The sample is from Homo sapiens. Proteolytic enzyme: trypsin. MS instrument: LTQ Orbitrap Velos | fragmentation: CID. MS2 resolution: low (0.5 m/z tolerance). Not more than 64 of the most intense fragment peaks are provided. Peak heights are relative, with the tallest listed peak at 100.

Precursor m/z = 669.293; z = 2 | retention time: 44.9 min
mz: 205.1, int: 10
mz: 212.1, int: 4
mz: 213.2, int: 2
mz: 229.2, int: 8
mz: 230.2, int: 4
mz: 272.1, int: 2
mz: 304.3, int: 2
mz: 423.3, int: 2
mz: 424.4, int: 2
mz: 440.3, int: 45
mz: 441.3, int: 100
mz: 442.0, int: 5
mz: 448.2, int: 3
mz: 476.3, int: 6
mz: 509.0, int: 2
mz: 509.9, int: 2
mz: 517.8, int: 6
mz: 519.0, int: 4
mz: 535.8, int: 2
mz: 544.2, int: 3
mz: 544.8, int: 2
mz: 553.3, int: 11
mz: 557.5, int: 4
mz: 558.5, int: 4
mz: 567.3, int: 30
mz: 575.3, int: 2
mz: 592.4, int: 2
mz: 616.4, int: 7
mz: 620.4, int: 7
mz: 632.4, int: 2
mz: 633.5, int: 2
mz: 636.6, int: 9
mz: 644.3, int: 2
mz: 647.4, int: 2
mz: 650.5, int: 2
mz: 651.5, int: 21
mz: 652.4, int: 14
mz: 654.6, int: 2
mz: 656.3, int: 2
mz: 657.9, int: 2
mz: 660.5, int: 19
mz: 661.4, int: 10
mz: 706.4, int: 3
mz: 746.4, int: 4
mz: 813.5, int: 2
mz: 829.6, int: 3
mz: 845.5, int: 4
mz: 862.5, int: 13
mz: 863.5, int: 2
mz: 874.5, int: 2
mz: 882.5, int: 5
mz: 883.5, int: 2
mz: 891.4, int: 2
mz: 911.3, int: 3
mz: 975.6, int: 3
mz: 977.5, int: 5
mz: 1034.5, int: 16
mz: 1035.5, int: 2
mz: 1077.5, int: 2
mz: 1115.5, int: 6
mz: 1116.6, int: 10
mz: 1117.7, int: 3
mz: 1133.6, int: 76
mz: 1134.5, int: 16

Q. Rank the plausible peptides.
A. QYANDNGVDGVW 99%

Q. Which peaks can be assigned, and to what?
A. y1 at 205.1, y2 at 304.3, y4 at 476.3, b5 at 592.4, y6 at 632.4, prec-H2O++ at 660.5, b6 at 706.4, b8-NH3 at 845.5, b8 at 862.5, b8 M+1 at 863.5, y9 at 975.6, b9 at 977.5, b10 at 1034.5, b10 M+1 at 1035.5, b11-H2O at 1115.5, b11-NH3 at 1116.6, b11-NH3 M+1 at 1117.7, b11 at 1133.6, b11 M+1 at 1134.5

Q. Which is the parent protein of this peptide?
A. Immunoglobulin G-binding protein G (spg, P06654, Streptococcus sp.), residues 328 to 339.